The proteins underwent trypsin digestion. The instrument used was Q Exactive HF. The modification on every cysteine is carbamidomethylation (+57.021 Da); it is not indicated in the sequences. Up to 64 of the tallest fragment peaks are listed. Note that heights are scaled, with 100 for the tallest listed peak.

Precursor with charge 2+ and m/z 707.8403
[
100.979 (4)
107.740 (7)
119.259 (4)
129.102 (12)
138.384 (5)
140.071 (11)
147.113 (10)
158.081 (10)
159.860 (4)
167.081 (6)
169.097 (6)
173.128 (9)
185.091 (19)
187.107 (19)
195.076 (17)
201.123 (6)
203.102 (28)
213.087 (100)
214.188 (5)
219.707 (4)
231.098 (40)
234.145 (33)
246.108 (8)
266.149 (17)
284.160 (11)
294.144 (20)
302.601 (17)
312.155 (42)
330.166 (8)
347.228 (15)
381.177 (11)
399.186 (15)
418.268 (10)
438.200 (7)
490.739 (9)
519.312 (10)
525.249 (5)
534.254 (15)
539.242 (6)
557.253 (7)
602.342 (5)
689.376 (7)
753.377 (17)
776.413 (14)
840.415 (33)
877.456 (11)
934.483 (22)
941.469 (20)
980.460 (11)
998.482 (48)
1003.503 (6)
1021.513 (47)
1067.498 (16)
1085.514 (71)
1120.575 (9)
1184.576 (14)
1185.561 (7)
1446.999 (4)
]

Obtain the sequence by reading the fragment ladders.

For precursor m/z 707.8403 and charge 2+: neutral mass 1413.666 Da.

y ladder from the C-terminus, baseline water + proton = 19.018:
y1 147.113: +128.095 = K
y2 234.145: +87.032 = S
y3 347.228: +113.083 = L/I
y4 418.268: +71.040 = A
y5 519.312: +101.044 = T
y7 753.377: +234.065 = maybe M(+15.99) + S; order not shown
y8 840.415: +87.038 = S
y9 941.469: +101.054 = T
y10 998.482: +57.013 = G
y11 1085.514: +87.032 = S
y12 1184.576: +99.062 = V
The gap from the last y ion to the whole peptide (MH+) is 230.10, which corresponds to maybe E + T, or M + V; order not shown

b fragments, read from the N-terminus, starting with one proton (1.007):
b2 231.098: +230.091 = maybe E + T, or M + V; order not shown
b3 330.166: +99.068 = V

Partial sequence: {230.091}VSGTS{234.065}TALSK. L = Leu or Ile.

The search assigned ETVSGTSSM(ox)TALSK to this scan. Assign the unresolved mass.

- ET: calculated 230.090, observed 230.091
- SM(ox): calculated 234.067, observed 234.065
Its calculated mass is 1413.666 Da, and the precursor gives 1413.666.

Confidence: 99%
Fragment annotation: 129.10 = y1-H2O, 147.11 = y1, 169.10 = internal-VS-H2O, 173.13 = internal-TV-CO, 187.11 = internal-VS, 201.12 = internal-TV, 203.10 = a2, 213.09 = b2-H2O, 231.10 = b2, 234.15 = y2, 246.11 = internal-SGT, 312.16 = b3-H2O, 330.17 = b3, 347.23 = y3, 399.19 = b4-H2O, 418.27 = y4, 490.74 = y10-H2O^2+, 519.31 = y5, 534.25 = y11-H2O^2+, 557.25 = b6-H2O, 753.38 = y7, 776.41 = y8-CH4SO, 840.42 = y8, 877.46 = y9-CH4SO, 934.48 = y10-CH4SO, 941.47 = y9, 980.46 = y10-H2O, 998.48 = y10, 1021.51 = y11-CH4SO, 1067.50 = y11-H2O, 1085.51 = y11, 1184.58 = y12